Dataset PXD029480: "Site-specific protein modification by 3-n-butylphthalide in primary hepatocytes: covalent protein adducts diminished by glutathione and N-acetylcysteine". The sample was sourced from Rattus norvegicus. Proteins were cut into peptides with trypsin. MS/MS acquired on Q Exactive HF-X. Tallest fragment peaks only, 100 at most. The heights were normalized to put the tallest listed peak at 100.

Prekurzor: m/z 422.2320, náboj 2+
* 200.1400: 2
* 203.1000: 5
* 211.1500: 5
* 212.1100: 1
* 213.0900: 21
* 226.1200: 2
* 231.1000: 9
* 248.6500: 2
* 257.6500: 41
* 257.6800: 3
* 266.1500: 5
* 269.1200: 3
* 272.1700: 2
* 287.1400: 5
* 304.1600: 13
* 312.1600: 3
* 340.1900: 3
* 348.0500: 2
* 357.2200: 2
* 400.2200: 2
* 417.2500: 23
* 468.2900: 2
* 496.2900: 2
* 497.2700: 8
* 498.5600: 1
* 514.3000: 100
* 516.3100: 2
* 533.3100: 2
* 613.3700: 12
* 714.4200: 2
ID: ETVPLER
Probability correct: 0.99
Competing matches: none found
Calculated mass: 842.4498 Da
Backbone bonds with an ion: 5 of 6
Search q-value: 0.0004
Precursor neutral mass: 842.449 Da
Residues the ladder does not order: E6-R7
Peak identities:
514.3000: y4
257.6500: y4^2
417.2500: y3
213.0900: b2-H2O
304.1600: y2
613.3700: y5
231.1000: b2
497.2700: y4-NH3
287.1400: y2-NH3
203.1000: a2
340.1900: PLE internal
312.1600: b3-H2O
248.6500: y4-H2O^2
714.4200: y6
400.2200: y3-NH3
496.2900: y4-H2O